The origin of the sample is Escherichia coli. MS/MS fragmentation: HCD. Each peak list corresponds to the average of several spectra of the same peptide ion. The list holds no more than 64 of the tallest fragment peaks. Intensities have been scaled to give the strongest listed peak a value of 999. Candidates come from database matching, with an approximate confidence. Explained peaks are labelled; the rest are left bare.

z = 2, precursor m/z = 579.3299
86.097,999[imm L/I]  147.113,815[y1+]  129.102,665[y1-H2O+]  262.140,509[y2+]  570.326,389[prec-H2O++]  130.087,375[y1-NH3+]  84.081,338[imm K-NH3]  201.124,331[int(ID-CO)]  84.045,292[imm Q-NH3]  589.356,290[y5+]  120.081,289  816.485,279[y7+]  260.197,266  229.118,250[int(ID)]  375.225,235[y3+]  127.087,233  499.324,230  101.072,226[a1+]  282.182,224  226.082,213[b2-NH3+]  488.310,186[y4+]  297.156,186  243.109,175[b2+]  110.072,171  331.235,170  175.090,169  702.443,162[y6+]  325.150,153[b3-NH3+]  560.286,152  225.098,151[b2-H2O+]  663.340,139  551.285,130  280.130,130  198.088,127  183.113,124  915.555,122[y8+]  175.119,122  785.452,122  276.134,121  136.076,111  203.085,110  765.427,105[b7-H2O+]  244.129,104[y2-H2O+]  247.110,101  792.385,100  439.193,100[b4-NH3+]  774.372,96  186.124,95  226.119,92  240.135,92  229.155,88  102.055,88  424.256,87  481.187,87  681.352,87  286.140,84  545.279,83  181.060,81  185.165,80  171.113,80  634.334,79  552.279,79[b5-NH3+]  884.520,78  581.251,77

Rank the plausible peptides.
- QNVNLTLIDK (prob. 99%)

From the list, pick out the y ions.
y1, y2, y3, y4, y5, y6, y7 and y8.

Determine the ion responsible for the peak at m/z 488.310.
m/z 488.310 is assigned as y4+, that is, the last 4 residues (LIDK), charge 1+.

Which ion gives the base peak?
m/z 86.097, ion imm L/I, the immonium ion of leucine or isoleucine.

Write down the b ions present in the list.
b2.